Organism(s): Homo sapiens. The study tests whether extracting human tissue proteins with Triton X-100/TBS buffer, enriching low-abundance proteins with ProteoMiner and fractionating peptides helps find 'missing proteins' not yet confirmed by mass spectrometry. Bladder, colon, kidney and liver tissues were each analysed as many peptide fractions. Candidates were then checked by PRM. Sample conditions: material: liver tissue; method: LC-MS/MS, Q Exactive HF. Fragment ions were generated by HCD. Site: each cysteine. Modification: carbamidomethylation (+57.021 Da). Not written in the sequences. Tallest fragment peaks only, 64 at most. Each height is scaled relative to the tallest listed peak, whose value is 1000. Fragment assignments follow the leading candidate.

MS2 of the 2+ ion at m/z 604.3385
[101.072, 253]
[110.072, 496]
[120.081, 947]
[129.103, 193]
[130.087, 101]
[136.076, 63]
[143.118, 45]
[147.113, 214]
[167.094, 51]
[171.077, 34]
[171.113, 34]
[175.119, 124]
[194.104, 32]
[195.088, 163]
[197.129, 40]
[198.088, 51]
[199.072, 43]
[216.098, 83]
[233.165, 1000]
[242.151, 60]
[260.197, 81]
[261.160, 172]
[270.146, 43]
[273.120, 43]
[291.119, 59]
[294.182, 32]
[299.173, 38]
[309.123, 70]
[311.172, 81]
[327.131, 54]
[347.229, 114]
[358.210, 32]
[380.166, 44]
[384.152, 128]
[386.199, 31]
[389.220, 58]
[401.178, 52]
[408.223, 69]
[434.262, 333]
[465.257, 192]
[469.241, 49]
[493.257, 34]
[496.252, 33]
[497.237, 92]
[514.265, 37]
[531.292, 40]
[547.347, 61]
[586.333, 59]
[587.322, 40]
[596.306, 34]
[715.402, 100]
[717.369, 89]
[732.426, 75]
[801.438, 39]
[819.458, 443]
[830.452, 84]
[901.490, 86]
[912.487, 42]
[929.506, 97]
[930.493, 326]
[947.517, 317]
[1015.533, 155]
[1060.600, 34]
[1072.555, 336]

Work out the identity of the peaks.
147.113 y1 +K, 260.197 y2 +L, 347.229 y3 +S, 434.262 y4 +S, 547.347 y5 +I, 732.426 y7 +QG, 819.458 y8 +S, 947.517 y9 +Q, 1060.600 y10 +I, 261.160 b2 +FI, 389.220 b3 +Q, 129.103 y1-18, 130.087 y1-17, 715.402 y7-17, 929.506 y9-18, 930.493 y9-17, 465.257 y9-18^2, 233.165 a2, 143.118 int(GI-28), 171.113 int(GI), 198.088 int(QS-18), 216.098 int(QS), 242.151 int(IQ), 273.120 int(SQG), 299.173 int(QGI), 401.178 int(QSQG), 101.072 imm Q, 120.081 imm F

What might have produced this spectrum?
FIQSQGISSLK
Reliability: 99%